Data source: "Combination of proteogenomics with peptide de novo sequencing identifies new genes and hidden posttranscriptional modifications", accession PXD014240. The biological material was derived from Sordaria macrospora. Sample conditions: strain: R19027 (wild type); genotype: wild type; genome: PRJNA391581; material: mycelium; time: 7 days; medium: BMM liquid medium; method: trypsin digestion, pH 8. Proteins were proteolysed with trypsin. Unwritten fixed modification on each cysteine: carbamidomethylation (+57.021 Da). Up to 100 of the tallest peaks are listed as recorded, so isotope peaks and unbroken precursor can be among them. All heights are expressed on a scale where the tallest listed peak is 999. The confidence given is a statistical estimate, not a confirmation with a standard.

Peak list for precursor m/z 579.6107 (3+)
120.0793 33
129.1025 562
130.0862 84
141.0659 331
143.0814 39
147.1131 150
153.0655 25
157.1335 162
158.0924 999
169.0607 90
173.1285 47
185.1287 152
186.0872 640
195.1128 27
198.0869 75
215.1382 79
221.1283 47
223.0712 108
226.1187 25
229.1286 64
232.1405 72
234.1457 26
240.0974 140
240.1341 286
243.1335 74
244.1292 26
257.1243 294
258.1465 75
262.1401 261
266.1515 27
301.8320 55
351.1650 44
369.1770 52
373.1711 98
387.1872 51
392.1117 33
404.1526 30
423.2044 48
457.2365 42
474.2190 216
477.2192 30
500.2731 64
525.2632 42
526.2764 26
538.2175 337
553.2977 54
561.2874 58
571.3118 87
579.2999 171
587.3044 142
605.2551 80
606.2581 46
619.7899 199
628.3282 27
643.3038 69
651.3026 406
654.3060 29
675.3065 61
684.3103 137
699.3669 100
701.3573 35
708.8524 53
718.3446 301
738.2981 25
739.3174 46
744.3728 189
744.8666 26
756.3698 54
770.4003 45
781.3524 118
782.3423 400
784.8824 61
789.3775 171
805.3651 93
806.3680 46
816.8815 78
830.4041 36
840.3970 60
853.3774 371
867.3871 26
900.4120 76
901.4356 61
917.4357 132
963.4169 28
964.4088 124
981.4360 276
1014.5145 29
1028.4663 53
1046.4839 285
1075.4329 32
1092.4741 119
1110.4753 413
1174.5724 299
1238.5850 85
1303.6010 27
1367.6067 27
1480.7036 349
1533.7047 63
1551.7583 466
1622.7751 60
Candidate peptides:
#1 NAALEKEQAMIM[Oxidation]EDK, very strong
PTMs: oxidation on M12 | Explained intensity: 72% | Cleavages seen: 13 of 14 | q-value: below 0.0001 | Taxon: Sordaria macrospora | Observed mass: 1735.810 Da | Order not fixed by the main ion series: M12-E13
Annotated peaks: 129.10 [y1-H2O], 130.09 [y1-NH3], 143.08 [int(AA)], 147.11 [y1], 157.13 [int(AL-CO)], 158.09 [a2], 169.06 [b2-NH3], 185.13 [int(AL)], 186.09 [b2], 215.14 [int(LE-CO)], 229.13 [a3], 240.10 [b3-NH3], 240.13 [int(EK-H2O)], 243.13 [int(LE)], 244.13 [y2-H2O], 257.12 [b3], 258.15 [int(EK)], 262.14 [y2], 369.18 [int(EKE-H2O)], 373.17 [y3-H2O], 387.19 [int(EKE)], 392.11 [int(M[Oxidation]ED)], 474.22 [y4-CH4SO], 500.27 [int(LEKE)], 538.22 [y4], 587.30 [y5-CH4SO], 619.79 [y10++], 651.30 [y5], 675.31 [y11-H2O++], 684.31 [y11++], 718.34 [y6-CH4SO], 782.34 [y6], 789.38 [y7-CH4SO], 853.38 [y7], 917.44 [y8-CH4SO], 963.42 [y8-H2O], 964.41 [y8-NH3], 981.44 [y8], 1046.48 [y9-CH4SO], 1092.47 [y9-H2O], 1110.48 [y9], 1174.57 [y10-CH4SO], 1238.59 [y10], 1367.61 [y11], 1480.70 [y12], 1622.78 [y14]